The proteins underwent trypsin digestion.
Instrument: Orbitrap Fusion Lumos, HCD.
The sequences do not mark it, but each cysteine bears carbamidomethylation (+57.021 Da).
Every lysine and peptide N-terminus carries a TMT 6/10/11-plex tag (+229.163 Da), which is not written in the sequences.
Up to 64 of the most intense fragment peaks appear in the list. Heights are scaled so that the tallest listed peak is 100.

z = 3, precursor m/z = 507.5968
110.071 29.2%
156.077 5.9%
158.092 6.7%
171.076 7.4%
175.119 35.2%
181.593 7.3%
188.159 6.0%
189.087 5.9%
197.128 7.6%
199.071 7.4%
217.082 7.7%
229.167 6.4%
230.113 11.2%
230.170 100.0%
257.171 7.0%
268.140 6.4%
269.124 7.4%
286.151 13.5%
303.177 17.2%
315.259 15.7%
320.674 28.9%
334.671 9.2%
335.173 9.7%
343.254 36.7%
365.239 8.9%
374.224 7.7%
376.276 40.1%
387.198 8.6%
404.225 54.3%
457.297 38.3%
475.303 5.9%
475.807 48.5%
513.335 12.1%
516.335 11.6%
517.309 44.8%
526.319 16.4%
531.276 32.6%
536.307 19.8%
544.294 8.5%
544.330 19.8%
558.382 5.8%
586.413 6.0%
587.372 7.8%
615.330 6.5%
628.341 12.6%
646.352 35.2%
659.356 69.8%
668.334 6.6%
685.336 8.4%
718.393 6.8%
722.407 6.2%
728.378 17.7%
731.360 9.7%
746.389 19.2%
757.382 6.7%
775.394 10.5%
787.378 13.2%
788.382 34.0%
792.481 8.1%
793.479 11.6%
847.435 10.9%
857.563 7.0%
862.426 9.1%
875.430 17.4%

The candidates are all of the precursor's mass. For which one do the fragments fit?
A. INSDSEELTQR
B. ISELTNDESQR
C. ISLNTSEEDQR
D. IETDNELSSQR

Option: A; peptide: INSDSEELTQR. Match counts for b and y ions: 13 for A, 3 for B, 3 for C and 3 for D.

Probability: 99%
Ion assignments:
y1-NH3 158.092
y1 175.119
internal SE-CO 189.087
internal SE-H2O 199.071
internal SE 217.082
internal TQ 230.113
cleaved tag 230.170
y2-NH3 286.151
y2 303.177
a1 315.259
b1 343.254
y3-NH3 387.198
y3 404.225
b2 457.297
a3 516.335
y4 517.309
b3-H2O 526.319
b3 544.330
y5-H2O 628.341
y5 646.352
b4 659.356
a5 718.393
b5-H2O 728.378
b5 746.389
y6-H2O 757.382
y6 775.394
a6 847.435
y7 862.426
b6 875.430